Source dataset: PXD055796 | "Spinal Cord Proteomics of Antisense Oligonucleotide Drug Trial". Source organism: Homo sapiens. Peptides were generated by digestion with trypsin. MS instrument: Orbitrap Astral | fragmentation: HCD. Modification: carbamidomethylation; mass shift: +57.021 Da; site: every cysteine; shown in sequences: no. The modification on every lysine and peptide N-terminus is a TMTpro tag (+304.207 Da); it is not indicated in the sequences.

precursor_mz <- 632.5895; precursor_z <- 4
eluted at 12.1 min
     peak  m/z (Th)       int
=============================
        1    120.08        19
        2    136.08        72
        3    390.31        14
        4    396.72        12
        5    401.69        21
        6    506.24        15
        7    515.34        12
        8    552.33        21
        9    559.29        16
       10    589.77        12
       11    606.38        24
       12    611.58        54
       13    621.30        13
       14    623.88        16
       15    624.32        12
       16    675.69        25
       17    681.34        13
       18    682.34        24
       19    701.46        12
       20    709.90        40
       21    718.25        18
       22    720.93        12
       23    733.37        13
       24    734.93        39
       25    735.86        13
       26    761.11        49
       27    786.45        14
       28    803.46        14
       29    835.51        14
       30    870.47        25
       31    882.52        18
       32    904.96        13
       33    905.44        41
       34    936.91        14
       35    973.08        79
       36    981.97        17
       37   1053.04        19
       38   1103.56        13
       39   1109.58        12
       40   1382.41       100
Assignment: ISTLYYQLGDHELSLSEVR
Confidence: fairly high, 90%
Calculated mass: 2526.3291 Da
Precursor error: -0.1 ppm
Matched intensity: 20%
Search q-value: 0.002
Source protein: DnaJ homolog subfamily C member 3 (DNAJC3, Q13217)
Protein positions: 228-246
Organism: Homo sapiens
Order not fixed by the main ion series: I1-T3, Y6-L8, G9-E12, L13-R19
Assigned peaks:
136.08  Imm-Y
606.38  b(3)
882.52  b(5)
803.46  y(7)
390.31  a(1)
904.96  y(15)^2
621.30  y(11)^2
733.37  y(13)-NH3^2
701.46  b(4)-H2O